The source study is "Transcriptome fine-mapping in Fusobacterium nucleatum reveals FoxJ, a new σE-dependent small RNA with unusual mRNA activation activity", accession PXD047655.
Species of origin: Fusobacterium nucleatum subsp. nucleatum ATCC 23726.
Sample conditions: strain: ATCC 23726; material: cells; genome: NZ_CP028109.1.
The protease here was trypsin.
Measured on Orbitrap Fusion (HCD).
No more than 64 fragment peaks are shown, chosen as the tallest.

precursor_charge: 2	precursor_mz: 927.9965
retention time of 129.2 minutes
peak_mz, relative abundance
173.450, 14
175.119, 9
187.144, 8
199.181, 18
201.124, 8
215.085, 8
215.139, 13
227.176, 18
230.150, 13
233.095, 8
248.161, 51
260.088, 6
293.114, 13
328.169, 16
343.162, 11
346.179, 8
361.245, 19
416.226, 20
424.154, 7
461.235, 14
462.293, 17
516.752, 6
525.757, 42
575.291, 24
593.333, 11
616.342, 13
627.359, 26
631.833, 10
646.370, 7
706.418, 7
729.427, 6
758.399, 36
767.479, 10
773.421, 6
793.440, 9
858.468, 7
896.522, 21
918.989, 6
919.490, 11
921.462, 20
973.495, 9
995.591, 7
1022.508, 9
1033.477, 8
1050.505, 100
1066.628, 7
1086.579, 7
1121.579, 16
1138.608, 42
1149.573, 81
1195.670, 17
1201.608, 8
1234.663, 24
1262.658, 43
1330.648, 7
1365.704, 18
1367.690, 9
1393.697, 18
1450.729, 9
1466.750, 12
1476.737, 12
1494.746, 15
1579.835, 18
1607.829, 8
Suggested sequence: RAAQTVMYEVLMTLTK [99%]
Calculated mass: 1853.9743 Da
Error: +2.2 ppm
Share of listed intensity explained: 73%
Species: Fusobacterium nucleatum
Annotated peaks:
* 1050.505 = b9
* 1149.573 = b10
* 248.161 = y2
* 1262.658 = b11
* 525.757 = b9++
* 758.399 = b7
* 627.359 = b6
* 1234.663 = a11
* 575.291 = b10++
* 921.462 = b8
* 361.245 = y3
* 1579.835 = a14
* 1393.697 = b12
* 1365.704 = a12
* 462.293 = y4
* 328.169 = int LMT-H2O
* 1121.579 = a10
* 1494.746 = b13
* 461.235 = b8++
* 230.150 = y2-H2O
* 215.139 = int TL
* 293.114 = int YE
* 1466.750 = a13
* 1476.737 = b13-H2O
* 919.490 = parent-NH3++
* 593.333 = y5
* 631.833 = b11++
* 1022.508 = a9
* 1607.829 = b14
* 1033.477 = b9-NH3
* 346.179 = int LMT
* 215.085 = int MT-H2O
* 187.144 = int TL-CO
* 201.124 = int TV
* 233.095 = int MT
* 706.418 = y6
* 424.154 = int MYE
* 918.989 = parent-H2O++
* 516.752 = b9-H2O++